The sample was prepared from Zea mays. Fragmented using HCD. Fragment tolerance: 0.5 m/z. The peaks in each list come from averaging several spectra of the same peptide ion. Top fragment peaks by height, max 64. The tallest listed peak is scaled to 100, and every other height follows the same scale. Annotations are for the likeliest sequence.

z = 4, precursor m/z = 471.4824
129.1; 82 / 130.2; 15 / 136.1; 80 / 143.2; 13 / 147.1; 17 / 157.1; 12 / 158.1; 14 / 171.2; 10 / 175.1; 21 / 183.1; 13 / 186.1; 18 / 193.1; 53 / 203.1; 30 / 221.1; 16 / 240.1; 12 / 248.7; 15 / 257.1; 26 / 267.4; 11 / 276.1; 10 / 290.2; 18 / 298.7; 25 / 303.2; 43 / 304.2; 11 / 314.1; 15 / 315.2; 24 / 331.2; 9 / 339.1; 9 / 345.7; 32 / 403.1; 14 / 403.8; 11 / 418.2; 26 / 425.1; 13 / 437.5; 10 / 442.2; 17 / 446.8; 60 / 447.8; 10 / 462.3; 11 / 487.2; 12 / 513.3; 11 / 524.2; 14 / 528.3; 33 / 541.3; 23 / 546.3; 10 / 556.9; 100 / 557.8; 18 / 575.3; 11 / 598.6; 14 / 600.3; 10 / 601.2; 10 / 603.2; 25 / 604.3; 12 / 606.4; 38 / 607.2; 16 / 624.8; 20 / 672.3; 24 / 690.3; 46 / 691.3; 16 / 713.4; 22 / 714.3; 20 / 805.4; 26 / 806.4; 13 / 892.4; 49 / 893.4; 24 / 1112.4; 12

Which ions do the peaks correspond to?
136.1 (Imm-Y) | 157.1 (y1-H2O) | 158.1 (a2 or y1-NH3) | 175.1 (y1) | 186.1 (b2) | 303.2 (y3) | 314.1 (b3) | 345.7 (y7^2) | 418.2 (y4) | 442.2 (b4) | 446.8 (y9^2) | 487.2 (b9-H2O^2) | 513.3 (a5) | 524.2 (b5-NH3 or y15^3) | 528.3 (y10^2) | 541.3 (b5) | 546.3 (y5) | 556.9 (y11^2) | 603.2 (y6) | 604.3 (y6 M+1) | 606.4 (y12^2) | 690.3 (y7) | 691.3 (y7 M+1) | 805.4 (y8) | 806.4 (y8 M+1) | 892.4 (y9) | 893.4 (y9 M+1) | 1112.4 (y11)

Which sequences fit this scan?
1. GKQQVMVGYSDSGKDAGR (0.99)

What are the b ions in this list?
b2, b3, b4 and b5.

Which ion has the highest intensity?
Assignment for m/z 556.9: y11^2, i.e. the last 11 residues (GYSDSGKDAGR), charge 2+.

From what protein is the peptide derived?
Phosphoenolpyruvate carboxylase 1 (PEP1, P04711), residues 593 to 610.

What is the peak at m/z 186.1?
m/z: 186.1 | Ion: b2 | Description: the first 2 residues (GK), charge 1+